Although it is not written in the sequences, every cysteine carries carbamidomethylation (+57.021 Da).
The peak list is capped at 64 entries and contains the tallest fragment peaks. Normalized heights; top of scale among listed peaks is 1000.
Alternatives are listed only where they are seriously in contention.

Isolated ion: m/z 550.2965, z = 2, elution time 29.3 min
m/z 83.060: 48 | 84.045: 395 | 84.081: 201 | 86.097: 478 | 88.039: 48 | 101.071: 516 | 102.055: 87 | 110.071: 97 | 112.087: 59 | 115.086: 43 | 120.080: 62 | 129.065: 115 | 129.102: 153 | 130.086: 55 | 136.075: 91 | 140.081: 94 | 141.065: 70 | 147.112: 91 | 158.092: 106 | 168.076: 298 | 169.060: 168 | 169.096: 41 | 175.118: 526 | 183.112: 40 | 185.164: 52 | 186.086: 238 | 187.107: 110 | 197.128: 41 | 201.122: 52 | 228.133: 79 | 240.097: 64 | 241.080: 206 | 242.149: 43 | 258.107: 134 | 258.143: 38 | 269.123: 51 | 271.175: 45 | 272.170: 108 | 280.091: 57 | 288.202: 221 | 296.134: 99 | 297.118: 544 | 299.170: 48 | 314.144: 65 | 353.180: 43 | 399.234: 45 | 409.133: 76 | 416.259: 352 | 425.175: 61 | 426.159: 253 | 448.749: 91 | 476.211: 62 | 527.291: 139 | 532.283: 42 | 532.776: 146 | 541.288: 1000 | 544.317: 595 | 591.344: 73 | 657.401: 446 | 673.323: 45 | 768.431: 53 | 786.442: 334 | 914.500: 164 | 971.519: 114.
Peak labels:
ion	m/z
y1 +R	175.118
y2 +I	288.202
y3 +Q	416.259
y4 +Q	544.317
y5 +L	657.401
y6 +E	786.442
y7 +Q	914.500
y8 +G	971.519
b2 +QG	186.086
b3 +Q	314.144
y2-NH3	271.175
y3-NH3	399.234
y4-NH3	527.291
y6-H2O	768.431
y7-H2O^2+	448.749
b2-H2O	168.076
b2-NH3	169.060
b3-H2O	296.134
b3-NH3	297.118
b4-H2O	425.175
b4-NH3	426.159
a1	101.071
a2	158.092
parent-H2O^2+	541.288
internal QE-H2O	240.097
internal LQ	242.149
internal QE	258.107
imm. E-H2O	84.045
imm. L/I	86.097
imm. E	102.055
imm. R-NH3	112.087
Sequence: QGQELQQIR - 0.99
Modified residues: none; Calculated mass: 1098.5782 Da; Precursor error: +0.3 ppm; Explained intensity: 75%; From protein: UBX domain protein 1 (ubxn1, A0A671WJR7); Species: Sparus aurata; Order not fixed by the main ion series: none

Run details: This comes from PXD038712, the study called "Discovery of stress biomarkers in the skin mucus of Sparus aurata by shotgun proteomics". The sample comes from Sparus aurata. Sample conditions: material: skin mucus; treatment: hypoxia. Digestion was done with trypsin. Instrument = Q Exactive.